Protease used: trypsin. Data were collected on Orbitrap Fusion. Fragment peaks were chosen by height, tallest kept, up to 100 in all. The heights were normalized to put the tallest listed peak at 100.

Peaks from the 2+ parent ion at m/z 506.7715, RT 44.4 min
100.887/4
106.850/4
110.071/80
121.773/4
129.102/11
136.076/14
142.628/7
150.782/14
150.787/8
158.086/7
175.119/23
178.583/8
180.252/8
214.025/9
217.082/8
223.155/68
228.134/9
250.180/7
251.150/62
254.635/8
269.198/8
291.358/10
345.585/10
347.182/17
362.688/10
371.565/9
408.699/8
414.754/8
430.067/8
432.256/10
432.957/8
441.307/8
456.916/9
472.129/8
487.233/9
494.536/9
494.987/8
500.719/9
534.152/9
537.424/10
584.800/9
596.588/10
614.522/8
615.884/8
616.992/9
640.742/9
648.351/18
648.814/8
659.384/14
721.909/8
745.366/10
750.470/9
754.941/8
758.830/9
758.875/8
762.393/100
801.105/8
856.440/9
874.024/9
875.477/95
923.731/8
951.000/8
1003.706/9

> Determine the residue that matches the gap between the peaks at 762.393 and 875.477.
The gap comes to 113.084. The residue that fits is leucine or isoleucine (L/I), residue mass 113.084.

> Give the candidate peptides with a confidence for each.
1. HLNMQLTR	98%

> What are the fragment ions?
| m/z | ion |
|---|---|
| 762.393 | y6+ |
| 875.477 | y7+ |
| 110.071 | imm(H) |
| 223.155 | a2+ |
| 251.150 | b2+ |
| 175.119 | y1+ |
| 648.351 | y5+ |
| 347.182 | b3-H2O+ |
| 745.366 | y6-NH3+ |
| 487.233 | int. LNMQ |
| 228.134 | int. LN |

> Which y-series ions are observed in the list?
y1, y5, y6 and y7.